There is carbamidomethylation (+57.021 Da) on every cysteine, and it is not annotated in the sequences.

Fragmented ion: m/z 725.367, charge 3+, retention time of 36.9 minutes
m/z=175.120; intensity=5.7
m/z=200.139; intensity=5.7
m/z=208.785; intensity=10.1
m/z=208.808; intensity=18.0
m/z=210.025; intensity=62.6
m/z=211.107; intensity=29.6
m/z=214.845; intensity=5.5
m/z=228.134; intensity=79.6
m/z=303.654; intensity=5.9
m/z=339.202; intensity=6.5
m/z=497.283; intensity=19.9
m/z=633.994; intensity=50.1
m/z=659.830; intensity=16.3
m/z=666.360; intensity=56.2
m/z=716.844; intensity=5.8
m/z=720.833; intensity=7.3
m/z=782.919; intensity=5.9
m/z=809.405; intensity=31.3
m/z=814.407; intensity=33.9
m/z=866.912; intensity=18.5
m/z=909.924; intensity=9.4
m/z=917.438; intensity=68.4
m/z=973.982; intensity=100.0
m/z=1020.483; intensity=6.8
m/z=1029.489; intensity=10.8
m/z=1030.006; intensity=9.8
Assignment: VQITDNGDTRFIPGEQVER, probability 90%
Mods: none | Chemical formula: C92H148N28O33 | Calculated monoisotopic mass: 2173.0764 Da | Share of listed intensity explained: 65% | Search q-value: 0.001 | Residues the ladder does not order: V1-Q2, N6-D8, T9-I12, P13-E18
Fragment assignments: y1 175.120, y7 814.407, y11^2 666.360, y14^2 809.405, y15^2 866.912, y16^2 917.438, y17^2 973.982, b2 228.134, y18-NH3^2 1029.489, b2-NH3 211.107, a2 200.139

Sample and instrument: Source organism: Burkholderia sp. H5.7(2011). Sample details: strain: SRS-46; genome: SAMN08567954; material: cells; treatment: untreated (no uranium); dose: 0 µM uranium; time: 1 day; medium: 4 M medium with 0.04% yeast extract. Peptides were generated by digestion with trypsin. The instrument in this experiment was Q Exactive.